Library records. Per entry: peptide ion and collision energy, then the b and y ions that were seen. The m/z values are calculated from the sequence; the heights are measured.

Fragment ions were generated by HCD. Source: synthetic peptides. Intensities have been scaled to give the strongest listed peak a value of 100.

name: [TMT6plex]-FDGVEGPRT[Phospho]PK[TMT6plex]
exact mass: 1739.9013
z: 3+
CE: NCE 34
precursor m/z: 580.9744
mz,abundance (%),ion
237.168,3.00,y(2)++
376.276,23.00,y(1)+
377.239,4.00,b(1)+
454.252,2.00,y(5)++
473.328,100.00,y(2)+
482.763,20.00,y(6)++
492.266,22.00,b(2)+
544.290,18.99,b(8)++
549.287,8.00,b(3)+
625.329,10.00,y(9)++
634.797,16.00,b(9)++
648.355,12.00,b(4)+
777.398,30.00,b(5)+
834.419,7.00,b(6)+

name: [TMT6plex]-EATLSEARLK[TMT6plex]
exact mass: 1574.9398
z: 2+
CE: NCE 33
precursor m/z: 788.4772
mz,abundance (%),ion
359.213,100.00,b(1)+
376.276,79.98,y(1)+
430.250,39.99,b(2)+
489.360,20.00,y(2)+
531.298,39.99,b(3)+
544.301,20.00,b(8)++
609.374,39.99,y(9)++
644.382,20.00,b(4)+
716.498,100.00,y(4)+
731.414,39.99,b(5)+
860.456,60.01,b(6)+
932.573,20.00,y(6)+
1045.657,20.00,y(7)+
1146.704,20.00,y(8)+
1200.679,20.00,b(9)+
1217.741,60.01,y(9)+

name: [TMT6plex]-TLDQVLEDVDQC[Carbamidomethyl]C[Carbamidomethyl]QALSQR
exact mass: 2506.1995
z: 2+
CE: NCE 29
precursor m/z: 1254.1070
mz,abundance (%),ion
175.119,13.00,y(1)+
303.178,5.00,y(2)+
331.218,20.00,b(1)+
390.210,18.99,y(3)+
444.302,16.00,b(2)+
503.294,8.00,y(4)+
559.329,100.00,b(3)+
574.331,11.00,y(5)+
687.387,38.99,b(4)+
786.456,41.99,b(5)+
862.420,8.00,y(7)+
899.540,24.00,b(6)+
1022.451,11.00,y(8)+
1028.583,30.00,b(7)+
1143.609,56.98,b(8)+
1150.509,72.02,y(9)+
1242.678,15.00,b(9)+
1265.536,20.00,y(10)+
1357.705,56.01,b(10)+
1364.604,48.00,y(11)+
1479.631,22.00,y(12)+
1485.763,6.00,b(11)+
1608.674,16.00,y(13)+
1721.758,21.00,y(14)+
1820.827,8.00,y(15)+
1948.885,12.00,y(16)+

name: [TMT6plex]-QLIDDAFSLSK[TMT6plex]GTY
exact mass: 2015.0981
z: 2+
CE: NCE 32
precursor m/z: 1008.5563
mz,abundance (%),ion
358.229,100.00,b(1)+
471.313,72.02,b(2)+
584.397,50.98,b(3)+
697.408,21.00,y(4)+
699.424,89.99,b(4)+
784.440,49.00,y(5)+
814.451,97.02,b(5)+
838.985,40.99,b(11)++
867.496,22.00,b(12)++
885.488,26.00,b(6)+
897.524,18.01,y(6)+
918.019,29.00,b(13)++
984.556,26.00,y(7)+
1032.556,18.01,b(7)+
1119.588,8.00,b(8)+
1131.625,14.00,y(8)+
1202.662,45.00,y(9)+
1317.689,23.00,y(10)+
1319.704,12.00,b(10)+
1432.716,18.99,y(11)+
1545.800,11.00,y(12)+

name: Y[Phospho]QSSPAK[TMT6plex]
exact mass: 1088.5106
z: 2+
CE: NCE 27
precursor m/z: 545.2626
mz,abundance (%),ion
316.202,3.00,y(4)++
372.096,68.99,b(2)+
376.276,10.00,y(1)+
447.313,4.00,y(2)+
459.128,8.00,b(3)+
544.366,100.00,y(3)+
631.398,31.01,y(4)+
718.430,54.00,y(5)+

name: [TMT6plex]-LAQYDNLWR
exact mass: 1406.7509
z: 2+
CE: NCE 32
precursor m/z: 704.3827
mz,abundance (%),ion
175.119,52.00,y(1)+
343.254,40.99,b(1)+
361.198,7.00,y(2)+
414.291,24.00,b(2)+
474.282,5.00,y(3)+
542.350,23.00,b(3)+
588.325,100.00,y(4)+
703.352,6.00,y(5)+
705.413,11.00,b(4)+
820.440,77.00,b(5)+
866.416,9.00,y(6)+
934.483,48.00,b(6)+
994.474,16.00,y(7)+
1047.567,39.99,b(7)+
1065.511,50.00,y(8)+
1233.646,18.01,b(8)+

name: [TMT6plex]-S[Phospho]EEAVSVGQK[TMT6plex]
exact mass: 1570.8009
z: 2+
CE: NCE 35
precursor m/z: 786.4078
mz,abundance (%),ion
376.276,52.98,y(1)+
397.169,20.00,b(1)+
504.334,15.00,y(2)+
526.211,4.00,b(2)+
561.356,75.98,y(3)+
655.254,18.01,b(3)+
660.424,21.00,y(4)+
726.291,14.00,b(4)+
747.456,100.00,y(5)+
825.359,10.00,b(5)+
846.525,17.00,y(6)+
917.562,15.00,y(7)+
1046.604,8.00,y(8)+
1175.647,6.00,y(9)+

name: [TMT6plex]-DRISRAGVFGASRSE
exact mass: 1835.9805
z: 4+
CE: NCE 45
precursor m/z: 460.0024
mz,abundance (%),ion
148.060,22.22,y(1)+
235.092,23.46,y(2)+
251.153,24.69,b(2)++
286.510,19.75,b(5)+++
307.695,4.94,b(3)++
310.189,2.47,b(6)+++
329.196,12.35,b(7)+++
345.197,37.04,b(1)+
351.211,8.64,b(4)++
362.219,32.10,b(8)+++
391.194,7.41,y(3)+
411.242,4.94,b(9)+++
429.261,3.70,b(5)++
430.249,20.98,b(10)+++
453.928,7.41,b(11)+++
464.780,4.94,b(6)++
478.226,48.14,y(4)+
482.939,4.94,b(12)+++
493.291,13.57,b(7)++
498.271,3.70,y(14)+++
501.298,2.47,b(2)+
542.825,7.41,b(8)++
549.263,29.64,y(5)+
606.284,100.00,y(6)+
612.310,4.94,y(12)++
616.359,4.94,b(9)++
644.870,19.75,b(10)++
668.852,2.47,y(13)++
680.388,3.70,b(11)++
701.414,4.94,b(4)+
723.904,3.70,b(12)++
753.353,29.64,y(7)+
852.421,2.47,y(8)+
909.442,2.47,y(9)+
980.480,2.47,y(10)+

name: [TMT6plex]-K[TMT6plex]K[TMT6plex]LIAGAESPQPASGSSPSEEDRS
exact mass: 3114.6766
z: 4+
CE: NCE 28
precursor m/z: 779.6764
mz,abundance (%),ion
262.151,3.00,y(2)+
377.178,2.00,y(3)+
410.178,9.00,y(7)++
453.694,2.00,y(8)++
500.336,3.00,b(8)+++
506.221,2.00,y(4)+
529.346,18.01,b(9)+++
561.697,5.00,b(10)+++
569.236,2.00,y(11)++
585.931,2.00,b(4)++
604.383,68.99,b(11)+++
621.449,2.00,b(5)++
635.263,4.00,y(5)+
636.734,5.00,b(12)+++
653.281,45.00,y(13)++
660.413,12.00,b(13)+++
685.479,3.00,b(7)++
689.424,5.00,b(14)+++
708.431,1.00,b(15)+++
722.295,2.00,y(6)+
737.442,3.00,b(16)+++
750.000,15.00,b(8)++
765.837,5.00,y(15)++
793.516,43.99,b(9)++
809.353,1.00,y(16)++
819.348,23.00,y(7)+
842.042,1.00,b(10)++
906.072,100.00,b(11)++
906.380,7.00,y(8)+
990.116,4.00,b(13)++
993.412,5.00,y(9)+
1033.632,1.00,b(14)++
1050.433,10.00,y(10)+
1137.465,17.00,y(11)+
1149.175,2.00,b(17)++
1208.503,3.00,y(12)+
1305.555,18.01,y(13)+